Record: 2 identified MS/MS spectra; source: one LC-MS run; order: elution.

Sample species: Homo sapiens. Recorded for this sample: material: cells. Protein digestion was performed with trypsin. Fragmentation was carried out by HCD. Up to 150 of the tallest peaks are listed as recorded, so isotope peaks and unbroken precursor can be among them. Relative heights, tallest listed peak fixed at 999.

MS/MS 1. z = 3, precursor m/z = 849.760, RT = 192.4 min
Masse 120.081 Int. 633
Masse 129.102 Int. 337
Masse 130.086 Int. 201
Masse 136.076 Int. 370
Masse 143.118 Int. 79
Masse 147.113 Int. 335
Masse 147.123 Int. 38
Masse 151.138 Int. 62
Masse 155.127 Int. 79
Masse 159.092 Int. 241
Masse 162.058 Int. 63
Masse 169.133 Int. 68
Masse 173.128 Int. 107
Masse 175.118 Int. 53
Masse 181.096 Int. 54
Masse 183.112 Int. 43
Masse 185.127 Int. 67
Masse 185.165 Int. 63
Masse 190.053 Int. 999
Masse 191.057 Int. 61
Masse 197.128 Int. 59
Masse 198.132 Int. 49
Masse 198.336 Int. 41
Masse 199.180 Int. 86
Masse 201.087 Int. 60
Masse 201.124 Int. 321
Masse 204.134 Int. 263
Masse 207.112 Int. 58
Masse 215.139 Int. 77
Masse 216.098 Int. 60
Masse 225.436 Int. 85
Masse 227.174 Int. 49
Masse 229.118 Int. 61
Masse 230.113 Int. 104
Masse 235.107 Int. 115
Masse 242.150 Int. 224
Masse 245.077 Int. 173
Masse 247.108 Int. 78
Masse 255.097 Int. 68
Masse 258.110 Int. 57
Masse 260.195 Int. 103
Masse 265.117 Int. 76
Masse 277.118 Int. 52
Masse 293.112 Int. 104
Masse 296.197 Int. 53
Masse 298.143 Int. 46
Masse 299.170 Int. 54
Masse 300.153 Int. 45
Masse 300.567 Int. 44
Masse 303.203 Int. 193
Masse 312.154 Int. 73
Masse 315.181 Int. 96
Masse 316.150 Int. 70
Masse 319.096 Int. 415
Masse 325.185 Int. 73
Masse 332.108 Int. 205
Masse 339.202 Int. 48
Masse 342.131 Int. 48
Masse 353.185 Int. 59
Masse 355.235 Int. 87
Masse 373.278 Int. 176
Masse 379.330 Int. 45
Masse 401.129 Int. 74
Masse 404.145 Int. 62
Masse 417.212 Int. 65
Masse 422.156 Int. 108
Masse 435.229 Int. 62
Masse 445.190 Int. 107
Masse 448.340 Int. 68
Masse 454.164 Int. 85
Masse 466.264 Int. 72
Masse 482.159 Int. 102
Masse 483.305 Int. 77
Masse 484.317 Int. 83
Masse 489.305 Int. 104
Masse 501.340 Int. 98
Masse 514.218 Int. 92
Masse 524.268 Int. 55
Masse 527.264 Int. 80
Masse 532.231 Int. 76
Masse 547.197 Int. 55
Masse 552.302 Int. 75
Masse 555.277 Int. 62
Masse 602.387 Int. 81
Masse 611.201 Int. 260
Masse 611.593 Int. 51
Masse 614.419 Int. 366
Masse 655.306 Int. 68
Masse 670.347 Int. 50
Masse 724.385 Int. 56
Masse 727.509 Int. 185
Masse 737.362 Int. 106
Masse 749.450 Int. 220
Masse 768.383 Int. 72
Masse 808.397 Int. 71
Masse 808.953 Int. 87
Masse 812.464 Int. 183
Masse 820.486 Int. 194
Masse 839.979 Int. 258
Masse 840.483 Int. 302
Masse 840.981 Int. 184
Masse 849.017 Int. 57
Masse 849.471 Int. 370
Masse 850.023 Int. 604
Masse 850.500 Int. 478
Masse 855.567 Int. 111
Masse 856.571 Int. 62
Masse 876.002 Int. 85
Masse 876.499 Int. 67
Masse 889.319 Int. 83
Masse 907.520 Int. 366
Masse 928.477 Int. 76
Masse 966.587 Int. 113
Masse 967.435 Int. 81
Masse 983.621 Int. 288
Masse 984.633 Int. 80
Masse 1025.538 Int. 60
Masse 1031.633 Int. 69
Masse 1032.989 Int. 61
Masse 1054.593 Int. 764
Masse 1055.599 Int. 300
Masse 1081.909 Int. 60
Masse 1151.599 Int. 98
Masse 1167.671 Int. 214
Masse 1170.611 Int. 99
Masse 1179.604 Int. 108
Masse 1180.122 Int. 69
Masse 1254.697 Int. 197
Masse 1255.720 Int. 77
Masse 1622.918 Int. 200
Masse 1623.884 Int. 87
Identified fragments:
  147.113 y1
  260.195 y2
  373.278 y3
  501.340 y4
  614.419 y5
  727.509 y6
  855.567 y7
  983.621 y8
  1622.918 y14
  876.002 y15^2
  1179.604 y19^2
  190.053 b1
  319.096 b2
  482.159 b3
  611.201 b4
  967.435 b15^2
  129.102 y1-H2O
  130.086 y1-NH3
  484.317 y4-NH3
  966.587 y8-NH3
  1170.611 y19-H2O^2
  255.097 b2-CH4SO
  162.058 a1
  454.164 a3
  299.170 int. QGL
  342.131 int. PDE
  355.235 int. QIL
  404.145 int. EYE-H2O
  422.156 int. EYE
  527.264 int. WKPD
  136.076 immonium Y
  159.092 immonium W
  191.057 b1 13C
  856.571 y7 13C
  876.499 y15^2 13C
Call: [+42.0106]-M[+15.9949]EYEWKPDEQGLQQILQLLK
Estimated confidence: firm, 99%
Modified residues: acetylation on the N-terminus and oxidation on M1 | Formula: C115H179N27O36S

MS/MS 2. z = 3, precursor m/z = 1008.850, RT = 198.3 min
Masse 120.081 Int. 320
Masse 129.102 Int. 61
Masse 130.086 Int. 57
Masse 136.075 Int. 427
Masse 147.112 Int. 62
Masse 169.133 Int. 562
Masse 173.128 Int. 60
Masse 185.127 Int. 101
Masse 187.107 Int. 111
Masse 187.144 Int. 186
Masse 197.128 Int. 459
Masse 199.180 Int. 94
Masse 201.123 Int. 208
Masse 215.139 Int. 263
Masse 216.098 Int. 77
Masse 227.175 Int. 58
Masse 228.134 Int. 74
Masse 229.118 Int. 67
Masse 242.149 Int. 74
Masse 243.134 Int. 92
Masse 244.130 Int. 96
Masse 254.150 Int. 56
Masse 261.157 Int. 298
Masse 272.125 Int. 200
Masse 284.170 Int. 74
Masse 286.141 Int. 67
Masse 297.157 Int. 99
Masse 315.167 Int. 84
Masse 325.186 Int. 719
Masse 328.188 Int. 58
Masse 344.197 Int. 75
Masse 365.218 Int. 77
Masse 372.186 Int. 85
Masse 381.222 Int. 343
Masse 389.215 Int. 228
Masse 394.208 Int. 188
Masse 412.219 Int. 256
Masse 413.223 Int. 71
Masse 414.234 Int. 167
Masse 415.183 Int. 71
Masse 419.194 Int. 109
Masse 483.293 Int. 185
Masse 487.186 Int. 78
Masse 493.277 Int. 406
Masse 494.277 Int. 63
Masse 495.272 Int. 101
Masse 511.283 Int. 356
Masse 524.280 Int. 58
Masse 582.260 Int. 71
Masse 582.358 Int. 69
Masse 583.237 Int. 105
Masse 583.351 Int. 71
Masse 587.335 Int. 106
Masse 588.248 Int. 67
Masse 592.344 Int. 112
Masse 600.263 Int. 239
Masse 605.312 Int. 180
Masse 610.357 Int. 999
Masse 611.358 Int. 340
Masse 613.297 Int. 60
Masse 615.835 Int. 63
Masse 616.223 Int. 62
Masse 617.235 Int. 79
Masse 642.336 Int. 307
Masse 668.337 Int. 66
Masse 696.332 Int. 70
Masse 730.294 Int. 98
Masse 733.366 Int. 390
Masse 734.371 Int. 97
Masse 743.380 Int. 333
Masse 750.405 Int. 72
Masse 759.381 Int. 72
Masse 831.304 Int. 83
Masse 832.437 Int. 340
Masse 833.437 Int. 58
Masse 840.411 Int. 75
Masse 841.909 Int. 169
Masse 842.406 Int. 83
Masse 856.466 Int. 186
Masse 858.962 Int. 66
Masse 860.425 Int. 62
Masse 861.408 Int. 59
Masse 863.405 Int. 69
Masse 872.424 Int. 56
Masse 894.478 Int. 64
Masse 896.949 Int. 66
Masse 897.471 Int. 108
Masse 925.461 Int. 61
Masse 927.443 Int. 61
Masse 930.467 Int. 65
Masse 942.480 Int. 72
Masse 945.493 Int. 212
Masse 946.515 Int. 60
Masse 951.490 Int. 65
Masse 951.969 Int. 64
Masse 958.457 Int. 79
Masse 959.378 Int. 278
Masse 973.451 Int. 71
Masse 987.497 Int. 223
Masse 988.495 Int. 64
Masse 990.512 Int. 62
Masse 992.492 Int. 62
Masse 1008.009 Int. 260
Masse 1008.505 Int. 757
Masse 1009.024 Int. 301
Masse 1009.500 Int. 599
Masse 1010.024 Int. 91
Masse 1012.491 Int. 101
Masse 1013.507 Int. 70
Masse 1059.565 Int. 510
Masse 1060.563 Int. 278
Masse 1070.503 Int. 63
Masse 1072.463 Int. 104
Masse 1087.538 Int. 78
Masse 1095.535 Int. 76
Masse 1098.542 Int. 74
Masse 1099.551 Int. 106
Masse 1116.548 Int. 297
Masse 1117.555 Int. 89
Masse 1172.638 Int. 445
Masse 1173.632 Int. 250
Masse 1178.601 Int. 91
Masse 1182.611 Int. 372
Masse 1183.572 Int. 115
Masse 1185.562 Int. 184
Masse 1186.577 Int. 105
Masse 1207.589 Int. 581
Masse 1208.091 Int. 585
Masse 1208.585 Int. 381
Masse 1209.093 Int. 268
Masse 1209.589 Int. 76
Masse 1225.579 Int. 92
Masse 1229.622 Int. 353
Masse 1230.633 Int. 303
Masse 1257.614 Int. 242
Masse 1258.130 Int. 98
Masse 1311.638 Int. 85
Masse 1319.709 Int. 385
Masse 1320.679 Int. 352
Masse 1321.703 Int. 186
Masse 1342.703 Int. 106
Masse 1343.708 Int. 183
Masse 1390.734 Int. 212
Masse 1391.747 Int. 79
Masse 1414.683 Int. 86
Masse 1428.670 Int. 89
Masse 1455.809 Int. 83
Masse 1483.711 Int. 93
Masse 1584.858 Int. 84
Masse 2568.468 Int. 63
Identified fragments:
  147.112 y1
  284.170 y2
  381.222 y3
  495.272 y4
  642.336 y5
  743.380 y6
  856.466 y7
  987.497 y8
  1116.548 y9
  1229.622 y10
  1342.703 y11
  1455.809 y12
  1207.589 y21^2
  197.128 b2
  325.186 b3
  412.219 b4
  511.283 b5
  610.357 b6
  1225.579 b11
  129.102 y1-H2O
  130.086 y1-NH3
  1098.542 y9-H2O
  394.208 b4-H2O
  493.277 b5-H2O
  592.344 b6-H2O
  169.133 a2
  483.293 a5
  582.358 a6
  1008.505 precursor^3
  187.107 int. SV
  187.144 int. LT-CO
  199.180 int. LL-CO
  215.139 int. LT
  216.098 int. QS
  227.175 int. LL
  228.134 int. VQ
  242.149 int. QL
  243.134 int. LE
  297.157 int. VQS-H2O
  315.167 int. VQS
  414.234 int. VQSV
  487.186 int. PEME
  616.223 int. PEMEE
  120.081 immonium F
  413.223 b4 13C
  494.277 b5-H2O 13C
  611.358 b6 13C
  988.495 y8 13C
  1099.551 y9-H2O 13C
  1117.555 y9 13C
  1208.091 y21^2 13C
  1208.585 y21^2 13C2
  1209.093 y21^2 13C3
  1230.633 y10 13C
  1343.708 y11 13C
Call: PVQSVVPEMEESGAQLLLEMLTFNPHK at M+1
Estimated confidence: good, 90%
Modified residues: none | Formula: C134H215N33O42S2